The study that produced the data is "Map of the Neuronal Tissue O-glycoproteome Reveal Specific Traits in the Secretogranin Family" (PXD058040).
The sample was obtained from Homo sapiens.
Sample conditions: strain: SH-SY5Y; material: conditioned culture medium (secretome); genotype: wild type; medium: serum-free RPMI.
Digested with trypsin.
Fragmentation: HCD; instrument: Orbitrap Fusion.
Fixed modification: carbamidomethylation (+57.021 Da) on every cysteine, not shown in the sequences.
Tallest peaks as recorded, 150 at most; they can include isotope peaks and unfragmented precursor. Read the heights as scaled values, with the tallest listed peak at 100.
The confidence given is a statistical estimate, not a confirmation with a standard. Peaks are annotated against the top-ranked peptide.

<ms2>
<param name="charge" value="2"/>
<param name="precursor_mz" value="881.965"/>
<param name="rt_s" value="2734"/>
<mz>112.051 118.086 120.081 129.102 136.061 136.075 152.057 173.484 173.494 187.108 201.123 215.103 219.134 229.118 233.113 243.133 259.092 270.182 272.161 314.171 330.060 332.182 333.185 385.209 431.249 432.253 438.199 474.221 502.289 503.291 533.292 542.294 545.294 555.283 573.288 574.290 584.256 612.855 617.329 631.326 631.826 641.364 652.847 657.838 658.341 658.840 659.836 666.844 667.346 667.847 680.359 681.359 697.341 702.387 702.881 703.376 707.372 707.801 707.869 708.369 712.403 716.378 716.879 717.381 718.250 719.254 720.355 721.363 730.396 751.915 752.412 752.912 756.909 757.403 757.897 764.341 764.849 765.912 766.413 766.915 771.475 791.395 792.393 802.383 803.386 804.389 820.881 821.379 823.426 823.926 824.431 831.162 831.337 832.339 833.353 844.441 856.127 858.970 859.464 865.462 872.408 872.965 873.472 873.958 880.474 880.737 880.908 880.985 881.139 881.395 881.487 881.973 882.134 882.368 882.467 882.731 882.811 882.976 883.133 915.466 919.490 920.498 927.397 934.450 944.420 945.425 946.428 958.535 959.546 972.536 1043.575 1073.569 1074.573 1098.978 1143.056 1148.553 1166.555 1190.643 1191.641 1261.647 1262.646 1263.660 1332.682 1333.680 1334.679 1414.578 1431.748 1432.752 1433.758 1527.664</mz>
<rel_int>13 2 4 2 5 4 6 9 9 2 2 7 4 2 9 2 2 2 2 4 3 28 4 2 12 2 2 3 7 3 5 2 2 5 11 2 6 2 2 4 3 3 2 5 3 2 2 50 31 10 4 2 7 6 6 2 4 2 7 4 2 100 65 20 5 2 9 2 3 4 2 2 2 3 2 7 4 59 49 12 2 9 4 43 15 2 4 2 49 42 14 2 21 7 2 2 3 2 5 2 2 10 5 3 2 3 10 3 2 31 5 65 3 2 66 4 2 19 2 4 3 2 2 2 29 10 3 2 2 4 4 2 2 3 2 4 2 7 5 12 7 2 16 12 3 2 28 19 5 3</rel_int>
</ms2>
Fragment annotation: 118.086 y1, 233.113 y2, 332.182 y3, 431.249 y4, 502.289 y5, 730.396 y7, 844.441 y8, 972.536 y9, 1043.575 y10, 1190.643 y11, 272.161 b3, 474.221 b5, 573.288 b6, 720.355 b7, 791.395 b8, 919.490 b9, 1148.553 b11, 1261.647 b12, 631.326 b12(2+), 1332.682 b13, 666.844 b13(2+), 1431.748 b14, 716.378 b14(2+), 765.912 b15(2+), 823.426 b16(2+), 215.103 y2-H2O, 314.171 y3-H2O, 555.283 b6-H2O, 657.838 b13-H2O(2+), 707.372 b14-H2O(2+), 707.869 b14-NH3(2+), 756.909 b15-H2O(2+), 757.403 b15-NH3(2+), 545.294 a6, 872.965 p-H2O(2+), 201.123 int IS, 229.118 int DL, 270.182 int AVV, 385.209 int AVVD, 120.081 imm(F), 333.185 y3 isotope, 432.253 y4 isotope, 503.291 y5 isotope, 574.290 b6 isotope, 631.826 b12(2+) isotope, 658.341 b13-H2O(2+) isotope, 658.840 b13-H2O(2+) 2nd isotope, 667.346 b13(2+) isotope, 667.847 b13(2+) 2nd isotope, 708.369 b14-NH3(2+) isotope, 716.879 b14(2+) isotope, 717.381 b14(2+) 2nd isotope, 721.363 b7 isotope, 766.413 b15(2+) isotope, 766.915 b15(2+) 2nd isotope, 792.393 b8 isotope, 823.926 b16(2+) isotope, 824.431 b16(2+) 2nd isotope, 873.472 p-H2O(2+) isotope, 920.498 b9 isotope, 1191.641 y11 isotope, 1262.646 b12 isotope, 1263.660 b12 2nd isotope, 1333.680 b13 isotope, 1334.679 b13 2nd isotope, 1432.752 b14 isotope, 1433.758 b14 2nd isotope
Best candidate: TGISDVFAKNDLAVVDV (0.99)
PTMs: none
Monoisotopic mass: 1761.9149 Da
Share of listed intensity explained: 60%
Source protein: Nucleolin (NCL, P19338)
Taxon: Homo sapiens
Observed mass: 1761.915 Da
Termini: one end was not made by the enzyme
Stretches of unproven order: T1-I3, S4-D5